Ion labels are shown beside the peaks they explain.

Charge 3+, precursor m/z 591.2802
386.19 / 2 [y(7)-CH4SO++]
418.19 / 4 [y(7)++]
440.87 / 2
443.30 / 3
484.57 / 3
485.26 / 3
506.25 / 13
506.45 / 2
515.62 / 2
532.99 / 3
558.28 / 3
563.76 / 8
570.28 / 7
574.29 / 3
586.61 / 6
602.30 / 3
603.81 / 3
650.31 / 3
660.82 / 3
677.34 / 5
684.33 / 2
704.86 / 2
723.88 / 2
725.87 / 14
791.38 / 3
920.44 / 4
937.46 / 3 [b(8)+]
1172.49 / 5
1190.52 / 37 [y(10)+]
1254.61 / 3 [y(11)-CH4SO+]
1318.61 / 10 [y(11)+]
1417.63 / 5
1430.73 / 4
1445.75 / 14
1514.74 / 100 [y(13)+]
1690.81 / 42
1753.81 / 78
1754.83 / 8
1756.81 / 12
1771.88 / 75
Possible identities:
- QEPVKPEEGRDM(+15.99)ANR (0.90)
Molecular formula: C71H118N24O27S | Calculated mass: 1770.8319 Da | Error: -7.4 ppm | Explained intensity: 31% | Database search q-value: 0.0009 | Protein match: Transforming protein RhoA (RHOA, P61586) | Residues: 136-150 | Neutral mass: 1770.819 Da

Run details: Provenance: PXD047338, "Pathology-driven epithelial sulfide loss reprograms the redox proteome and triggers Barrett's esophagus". Species: Homo sapiens. Sample details: material: esophageal biopsy. Protein digestion was performed with trypsin. The measurements were made on timsTOF Pro 2.